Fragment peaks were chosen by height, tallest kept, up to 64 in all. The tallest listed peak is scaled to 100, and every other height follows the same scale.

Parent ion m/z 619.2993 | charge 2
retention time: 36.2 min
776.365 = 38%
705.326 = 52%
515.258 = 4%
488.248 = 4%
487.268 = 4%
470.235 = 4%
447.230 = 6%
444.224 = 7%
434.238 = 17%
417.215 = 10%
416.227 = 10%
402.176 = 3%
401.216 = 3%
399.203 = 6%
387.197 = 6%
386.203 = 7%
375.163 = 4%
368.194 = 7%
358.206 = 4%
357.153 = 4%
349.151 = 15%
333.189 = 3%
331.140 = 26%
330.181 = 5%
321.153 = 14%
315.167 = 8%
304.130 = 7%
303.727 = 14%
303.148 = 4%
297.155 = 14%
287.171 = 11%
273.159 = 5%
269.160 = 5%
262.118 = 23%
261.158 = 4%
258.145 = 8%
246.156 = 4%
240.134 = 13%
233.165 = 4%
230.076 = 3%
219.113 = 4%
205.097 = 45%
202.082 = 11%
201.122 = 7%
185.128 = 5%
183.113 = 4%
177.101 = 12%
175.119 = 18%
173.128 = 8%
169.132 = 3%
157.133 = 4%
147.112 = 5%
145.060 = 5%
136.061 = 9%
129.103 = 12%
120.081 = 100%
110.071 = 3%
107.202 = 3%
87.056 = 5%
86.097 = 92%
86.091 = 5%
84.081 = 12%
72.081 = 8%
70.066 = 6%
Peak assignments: 86.10 (imm L/I), 87.06 (imm N), 120.08 (imm F), 145.06 (internal-GS), 157.13 (internal-LA-CO), 173.13 (internal-SL-CO), 175.12 (y1), 177.10 (a2), 183.11 (internal-SL-H2O), 185.13 (internal-LA), 201.12 (internal-SL), 202.08 (internal-NS), 205.10 (b2), 240.13 (internal-GSL-H2O), 246.16 (y2), 258.15 (internal-GSL), 262.12 (b3), 315.17 (internal-GGSL), 331.14 (b4-H2O), 333.19 (y3), 349.15 (b4), 444.22 (b5-H2O), 447.23 (y4), 515.26 (b6-H2O), 705.33 (y7), 776.37 (y8)
Call: FGGSLASGNNSAR, probability 99%
Chemical formula: C50H80N18O19
Explained intensity: 67%
Backbone bonds with an ion: 9 of 12
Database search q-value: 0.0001
Residues the ladder does not order: F1-G2, S7-N9

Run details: The sample analysed here came from Fructobacillus tropaeoli. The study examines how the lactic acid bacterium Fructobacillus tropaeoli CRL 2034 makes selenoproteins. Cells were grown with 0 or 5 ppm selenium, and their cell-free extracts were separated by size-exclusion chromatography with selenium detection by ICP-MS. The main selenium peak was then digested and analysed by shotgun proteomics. Sample details: strain: CRL 2034; material: cell-free extract; medium: MRSf; time: 24 h growth; extract: size-exclusion chromatography selenium peak fraction, trypsin digest. Proteolytic enzyme: trypsin. Acquisition details: instrument Q Exactive HF, fragmentation HCD.